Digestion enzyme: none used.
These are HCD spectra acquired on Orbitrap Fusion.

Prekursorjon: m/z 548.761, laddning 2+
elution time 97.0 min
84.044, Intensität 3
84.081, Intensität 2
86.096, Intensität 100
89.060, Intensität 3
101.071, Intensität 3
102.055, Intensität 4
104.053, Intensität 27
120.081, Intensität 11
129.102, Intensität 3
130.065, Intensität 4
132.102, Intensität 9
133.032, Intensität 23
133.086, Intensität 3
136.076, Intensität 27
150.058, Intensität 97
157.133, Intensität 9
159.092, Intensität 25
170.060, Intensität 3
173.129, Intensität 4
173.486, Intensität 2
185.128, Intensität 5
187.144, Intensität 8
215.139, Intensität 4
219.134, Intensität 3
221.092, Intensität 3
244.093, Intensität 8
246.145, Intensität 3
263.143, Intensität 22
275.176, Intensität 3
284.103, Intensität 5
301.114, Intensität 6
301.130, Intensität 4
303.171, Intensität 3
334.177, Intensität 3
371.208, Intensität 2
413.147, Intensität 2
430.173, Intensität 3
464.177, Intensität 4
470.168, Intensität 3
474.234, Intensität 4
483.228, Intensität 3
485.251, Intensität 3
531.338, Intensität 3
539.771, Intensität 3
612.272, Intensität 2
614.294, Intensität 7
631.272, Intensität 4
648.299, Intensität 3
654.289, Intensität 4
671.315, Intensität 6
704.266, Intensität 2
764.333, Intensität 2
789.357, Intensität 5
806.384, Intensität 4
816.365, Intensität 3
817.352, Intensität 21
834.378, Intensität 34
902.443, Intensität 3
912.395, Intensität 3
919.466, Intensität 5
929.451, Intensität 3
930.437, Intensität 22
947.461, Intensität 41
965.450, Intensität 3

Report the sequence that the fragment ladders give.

Precursor (2+) at m/z 548.761: neutral mass 1095.507 Da.

Beginning at water plus a proton (19.018), read the y ions from the C-terminus:
y1 150.058: +131.040 = M
y2 263.143: +113.085 = L/I
y4 483.228: +220.085 = tentatively G + Y, order unknown
y5 612.272: +129.044 = E
y7 912.395: +300.123 = tentatively H + Y, or N + W, order unknown
Step from the final y ion to the whole peptide (MH+): 184.12 = tentatively A + L/I, order unknown

The b ladder begins at 1.007 (a proton) and is read from the N-terminus:
b2 185.128: +184.121 = tentatively A + L/I, order unknown
b3 371.208: +186.080 = W
b4 485.251: +114.043 = N
b5 614.294: +129.043 = E
b6 671.315: +57.021 = G
b7 834.378: +163.063 = Y
b8 947.461: +113.083 = L/I
What is left from the last b ion to MH+ less water: 131.04 = M

The steps fix <gap 184.121>WNEGYLM, where a mass stands for residues that they leave open. I and L are not distinguished.

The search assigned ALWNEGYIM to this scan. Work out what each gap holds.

AL weighs 184.121, for the gap of 184.121.
Whole peptide: calculated 1095.506 Da, measured 1095.507.

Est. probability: 99%
Peaks accounted for: 86.096 immonium L/I; 150.058 y1; 947.461 b8; 834.378 b7; 104.053 immonium M; 136.076 immonium Y; 159.092 immonium W; 263.143 y2; 930.437 b8-17; 817.352 b7-17; 157.133 a2; 244.093 internal-NE; 614.294 b5; 671.315 b6; 301.114 internal-NEG; 919.466 a8; 185.128 b2; 102.055 immonium E; 654.289 b6-17; 301.130 internal-WN; 464.177 internal-NEGY; 806.384 a7; 483.228 y4; 912.395 y7; 430.173 internal-WNE; 816.365 b7-18; 929.451 b8-18; 485.251 b4; 84.044 immonium E-18; 221.092 internal-GY; 334.177 internal-GYI; 612.272 y5; 371.208 b3